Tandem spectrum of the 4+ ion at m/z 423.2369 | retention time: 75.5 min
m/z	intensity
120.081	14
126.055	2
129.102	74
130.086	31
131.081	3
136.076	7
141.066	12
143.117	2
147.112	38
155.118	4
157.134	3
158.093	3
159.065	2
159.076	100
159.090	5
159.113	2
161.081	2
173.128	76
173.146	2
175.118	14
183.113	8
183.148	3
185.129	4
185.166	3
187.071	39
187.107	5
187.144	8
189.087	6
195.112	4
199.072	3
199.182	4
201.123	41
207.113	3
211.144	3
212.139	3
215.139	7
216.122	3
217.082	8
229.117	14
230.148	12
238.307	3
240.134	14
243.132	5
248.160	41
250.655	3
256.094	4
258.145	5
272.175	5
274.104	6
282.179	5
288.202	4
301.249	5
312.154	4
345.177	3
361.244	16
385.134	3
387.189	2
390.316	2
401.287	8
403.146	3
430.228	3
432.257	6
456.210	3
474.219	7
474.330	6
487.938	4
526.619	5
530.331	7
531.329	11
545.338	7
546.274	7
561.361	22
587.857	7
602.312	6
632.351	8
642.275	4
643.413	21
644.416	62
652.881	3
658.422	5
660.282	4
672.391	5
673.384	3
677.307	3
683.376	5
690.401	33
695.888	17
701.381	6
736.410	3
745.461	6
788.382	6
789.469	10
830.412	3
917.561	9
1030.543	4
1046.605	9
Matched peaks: {"y1-H2O": 129.102, "y1-NH3": 130.086, "y1": 147.112, "a2": 201.123, "b2": 229.117, "y2-H2O": 230.148, "y2": 248.160, "internal-DAS-H2O": 256.094, "y5-H2O++": 272.175, "internal-DAS": 274.104, "internal-SEK": 345.177, "y3": 361.244, "b4": 387.189, "internal-DASE": 403.146, "internal-SEKE": 474.219, "y4": 474.330, "y13+++": 487.938, "y5": 561.361, "y10++": 587.857, "y6-H2O": 672.391, "y6-NH3": 673.384, "y6": 690.401, "y12++": 695.888, "y7": 789.469, "y8": 917.561, "y9": 1046.605}
Call: IDASEKEKVESLLTK [99%]
Mods: none; Chemical formula: C73H128N18O27; Theoretical neutral mass: 1688.9196 Da; Precursor mass error: -0.7 ppm; Matched intensity: 40%; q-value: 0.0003; Measured neutral mass: 1688.918 Da; Order not shown by the fragments: I1-D2

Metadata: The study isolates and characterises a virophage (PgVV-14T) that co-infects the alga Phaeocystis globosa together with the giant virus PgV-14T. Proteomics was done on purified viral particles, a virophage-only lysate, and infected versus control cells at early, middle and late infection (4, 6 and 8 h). The proteins underwent trypsin digestion. Fragmentation was carried out by HCD.